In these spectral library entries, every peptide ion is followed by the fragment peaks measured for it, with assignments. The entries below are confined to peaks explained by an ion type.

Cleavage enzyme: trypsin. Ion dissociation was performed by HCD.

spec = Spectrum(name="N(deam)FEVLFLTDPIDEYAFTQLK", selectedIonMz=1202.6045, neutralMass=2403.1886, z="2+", data=[(120.08,5,"immonium F"),(213.16,7,"internal VL"),(229.12,10,"internal EV"),(235.11,34,"a2"),(261.16,12,"internal LF"),(263.10,34,"b2"),(392.15,67,"b3"),(463.22,16,"a4"),(489.30,26,"y4"),(491.21,60,"b4"),(604.30,45,"b5"),(636.37,34,"y5"),(689.31,9,"internal PIDEYA"),(707.40,22,"y6"),(751.37,21,"b6"),(870.48,23,"y7"),(999.53,15,"y8"),(1114.56,11,"y9"),(1324.68,100,"y11"),(1439.68,38,"y12"),(1540.74,64,"y13"),(1653.80,24,"y14"),(1800.89,28,"y15")])
Estimated probability: 98%